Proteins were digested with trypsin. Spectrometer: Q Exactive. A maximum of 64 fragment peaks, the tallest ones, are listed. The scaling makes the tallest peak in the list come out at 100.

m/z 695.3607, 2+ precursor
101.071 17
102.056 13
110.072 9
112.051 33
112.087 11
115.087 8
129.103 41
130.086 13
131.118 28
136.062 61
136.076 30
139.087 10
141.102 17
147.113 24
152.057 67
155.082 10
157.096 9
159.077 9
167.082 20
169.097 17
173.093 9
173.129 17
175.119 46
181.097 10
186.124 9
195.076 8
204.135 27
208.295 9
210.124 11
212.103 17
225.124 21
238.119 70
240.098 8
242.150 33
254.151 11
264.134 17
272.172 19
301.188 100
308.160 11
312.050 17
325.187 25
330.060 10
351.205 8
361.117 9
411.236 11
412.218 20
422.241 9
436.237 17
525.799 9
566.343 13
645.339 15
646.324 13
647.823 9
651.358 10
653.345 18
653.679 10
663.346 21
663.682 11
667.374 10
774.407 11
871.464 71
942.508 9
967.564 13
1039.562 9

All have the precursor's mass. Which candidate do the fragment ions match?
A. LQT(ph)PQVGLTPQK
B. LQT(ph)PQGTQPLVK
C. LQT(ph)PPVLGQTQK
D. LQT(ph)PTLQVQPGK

Answer: D (LQT(ph)PTLQVQPGK).

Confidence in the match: 0.99
Annotated peaks: imm(Q) at 101.071 | y1-H2O at 129.103 | y1-NH3 at 130.086 | y1 at 147.113 | y2-H2O at 186.124 | y2 at 204.135 | b2-NH3 at 225.124 | b2 at 242.150 | y3 at 301.188 | b3-H3PO4 at 325.187 | y4-H2O at 411.236 | y4-NH3 at 412.218 | b4-H3PO4 at 422.241 | y10-H3PO4²⁺ at 525.799 | y9 at 967.564